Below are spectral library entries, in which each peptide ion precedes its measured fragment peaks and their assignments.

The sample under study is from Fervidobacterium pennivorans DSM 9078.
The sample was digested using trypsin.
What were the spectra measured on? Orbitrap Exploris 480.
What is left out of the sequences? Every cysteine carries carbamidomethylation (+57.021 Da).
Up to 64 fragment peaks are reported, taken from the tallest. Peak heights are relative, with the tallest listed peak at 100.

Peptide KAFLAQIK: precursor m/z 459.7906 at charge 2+
<pre>
mass=120.080, h=10, label=imm F
mass=129.102, h=100, label=y1-18
mass=130.086, h=15, label=y1-17
mass=136.075, h=4
mass=147.112, h=29, label=y1
mass=155.117, h=8
mass=173.128, h=7
mass=175.118, h=5
mass=182.128, h=4, label=b2-18
mass=183.112, h=8, label=b2-17
mass=185.128, h=2
mass=185.163, h=2
mass=186.123, h=4
mass=197.127, h=2
mass=199.144, h=2
mass=200.102, h=8
mass=200.138, h=5, label=b2
mass=201.123, h=6
mass=215.138, h=14
mass=219.112, h=5
mass=226.154, h=7
mass=226.545, h=7
mass=232.139, h=5
mass=233.165, h=2
mass=235.118, h=3
mass=243.133, h=8
mass=244.165, h=31
mass=259.093, h=3
mass=260.196, h=11, label=y2
mass=261.159, h=4
mass=274.186, h=4
mass=287.173, h=3
mass=313.186, h=7, label=internal LAQ
mass=329.196, h=2, label=b3-18
mass=330.181, h=2, label=b3-17
mass=332.196, h=8, label=internal AFL
mass=370.243, h=3, label=y3-18
mass=371.228, h=4, label=y3-17
mass=372.180, h=3
mass=388.254, h=4, label=y3
mass=403.233, h=5, label=internal AFLA
mass=451.280, h=7, label=p-17^2
mass=476.188, h=2
mass=505.238, h=2
mass=510.226, h=3
mass=524.779, h=3
mass=531.298, h=5
mass=562.257, h=3
mass=572.377, h=9, label=y5
mass=573.371, h=4
mass=588.826, h=4
mass=642.362, h=3, label=b6-17
mass=644.372, h=2
mass=659.386, h=5, label=b6
mass=663.302, h=5
mass=680.329, h=2
mass=719.443, h=27, label=y6
mass=773.461, h=2
mass=790.479, h=30, label=y7
mass=793.417, h=3
mass=820.402, h=2
mass=891.413, h=2
mass=892.464, h=2
mass=906.476, h=2
</pre>
Confidence in the match: almost certain

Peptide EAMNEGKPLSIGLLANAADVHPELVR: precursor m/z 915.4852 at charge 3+
<pre>
mass=129.102, h=21
mass=173.092, h=7, label=a2
mass=175.119, h=20, label=y1
mass=183.149, h=7
mass=186.088, h=8, label=internal AN
mass=186.123, h=9, label=internal GK
mass=201.087, h=20, label=b2
mass=226.540, h=10
mass=237.134, h=7, label=internal VH
mass=244.093, h=11, label=internal NE
mass=246.091, h=9, label=internal MN
mass=284.197, h=6, label=internal IGL
mass=298.176, h=8, label=internal PLS
mass=301.114, h=6, label=internal NEG
mass=332.127, h=9, label=b3
mass=375.716, h=18, label=y6^2
mass=387.272, h=8, label=y3
mass=425.251, h=7, label=y7^2
mass=428.159, h=6, label=b4-18
mass=446.169, h=7, label=b4
mass=518.281, h=9, label=y9^2
mass=553.798, h=8, label=y10^2
mass=557.197, h=10, label=b5-18
mass=558.190, h=6, label=b5-17
mass=575.213, h=15, label=b5
mass=581.369, h=7, label=internal PLSIGL
mass=605.299, h=7, label=b12-18^2
mass=605.798, h=8, label=b12-17^2
mass=610.822, h=11, label=y11^2
mass=613.366, h=100, label=y5
mass=614.382, h=28
mass=614.804, h=8
mass=646.342, h=12, label=y12^2
mass=657.351, h=6
mass=670.846, h=10, label=b13^2
mass=727.393, h=6, label=b14^2
mass=750.425, h=51, label=y6
mass=849.492, h=39, label=y7
mass=855.447, h=10, label=b17^2
mass=898.407, h=8
mass=909.813, h=9, label=p-17^3
mass=910.799, h=6
mass=950.581, h=8
mass=964.520, h=44, label=y8
mass=970.467, h=8, label=b9
mass=984.551, h=8, label=y19-17^2
mass=993.060, h=30, label=y19^2
mass=1035.557, h=66, label=y9
mass=1057.510, h=6
mass=1085.626, h=9, label=y21^2
mass=1106.594, h=38, label=y10
mass=1170.586, h=8, label=b11
mass=1203.609, h=6, label=y11-17
mass=1209.593, h=10, label=b12-18
mass=1220.637, h=60, label=y11
mass=1227.606, h=21, label=b12
mass=1274.650, h=8, label=y12-17
mass=1291.673, h=60, label=y12
mass=1322.688, h=7
mass=1340.690, h=18, label=b13
mass=1372.743, h=8
mass=1404.760, h=20, label=y13
mass=1453.782, h=6, label=b14
mass=1574.865, h=12, label=y15
</pre>
Confidence in the match: almost certain

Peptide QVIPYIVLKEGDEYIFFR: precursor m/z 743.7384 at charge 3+
<pre>
mass=120.081, h=31, label=imm F
mass=129.102, h=85
mass=136.076, h=22, label=imm Y
mass=143.081, h=24
mass=173.092, h=24
mass=173.128, h=64
mass=175.119, h=46, label=y1
mass=182.128, h=36
mass=183.113, h=42
mass=185.165, h=30
mass=195.076, h=39
mass=200.139, h=88, label=a2
mass=201.087, h=76
mass=201.123, h=54
mass=210.123, h=55, label=b2-18
mass=213.159, h=26
mass=226.553, h=92
mass=228.134, h=79, label=b2
mass=233.128, h=46
mass=244.093, h=40
mass=258.108, h=22
mass=261.123, h=77
mass=274.187, h=26
mass=311.135, h=29
mass=316.151, h=24
mass=323.208, h=31, label=b3-18
mass=328.114, h=20
mass=357.176, h=34
mass=374.207, h=72, label=internal IPY
mass=382.172, h=28
mass=442.281, h=30
mass=444.210, h=34
mass=473.276, h=39, label=internal VIPY
mass=534.269, h=35
mass=539.281, h=29
mass=540.272, h=28
mass=557.292, h=61
mass=558.284, h=22
mass=586.360, h=20, label=internal PYIVL
mass=652.342, h=20
mass=663.311, h=74
mass=670.385, h=28
mass=745.406, h=21, label=y5
mass=762.380, h=85
mass=803.360, h=52
mass=815.436, h=37, label=b14-18^2
mass=874.445, h=28, label=y6
mass=875.458, h=54
mass=885.445, h=28
mass=944.997, h=49, label=y15^2
mass=945.494, h=65, label=y15^2 iso1
mass=990.490, h=100
mass=1001.525, h=25
mass=1002.527, h=31
mass=1014.485, h=23
mass=1029.453, h=99
mass=1046.493, h=71, label=y8
mass=1089.557, h=38
mass=1142.538, h=45
mass=1175.534, h=91, label=y9
mass=1303.629, h=73, label=y10
mass=1356.629, h=24
mass=1416.712, h=58, label=y11
mass=1515.790, h=30, label=y12
</pre>
Confidence in the match: almost certain